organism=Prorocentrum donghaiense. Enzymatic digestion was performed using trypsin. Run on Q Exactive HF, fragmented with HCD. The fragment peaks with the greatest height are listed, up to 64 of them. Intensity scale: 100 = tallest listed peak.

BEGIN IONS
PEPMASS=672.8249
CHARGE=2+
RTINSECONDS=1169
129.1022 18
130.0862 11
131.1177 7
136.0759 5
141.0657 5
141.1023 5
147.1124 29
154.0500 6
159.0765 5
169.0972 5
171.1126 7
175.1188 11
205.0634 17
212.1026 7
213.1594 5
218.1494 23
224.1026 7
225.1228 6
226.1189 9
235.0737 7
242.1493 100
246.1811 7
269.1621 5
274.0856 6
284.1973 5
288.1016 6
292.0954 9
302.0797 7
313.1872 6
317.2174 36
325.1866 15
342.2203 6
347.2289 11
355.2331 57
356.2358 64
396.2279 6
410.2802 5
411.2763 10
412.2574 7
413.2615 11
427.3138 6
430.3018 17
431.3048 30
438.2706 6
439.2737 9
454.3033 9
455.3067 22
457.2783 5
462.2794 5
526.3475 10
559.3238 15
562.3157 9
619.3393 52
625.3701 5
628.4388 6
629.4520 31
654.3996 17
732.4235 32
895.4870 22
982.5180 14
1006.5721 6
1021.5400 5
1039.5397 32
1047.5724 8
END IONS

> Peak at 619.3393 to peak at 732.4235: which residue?
A difference of 113.0842 is observed; it matches leucine or isoleucine (L/I), residue mass 113.0841.

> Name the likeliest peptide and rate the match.
ASM[+15.9949]GSYIGSQTVK
Est. probability: 0.99

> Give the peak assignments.
y1-H2O 129.10 | y1-NH3 130.09 | Imm-Y 136.08 | b2-H2O 141.07 | y1 147.11 | b2 159.08 | y2 246.18 | internal SM[+15.9949]G-H2O 274.09 | b3-H2O 288.10 | internal SM[+15.9949]G 292.10 | y3 347.23 | y4-H2O 457.28 | y5 562.32 | y6 619.34 | y7 732.42 | y8 895.49 | y9 982.52 | y10 1039.54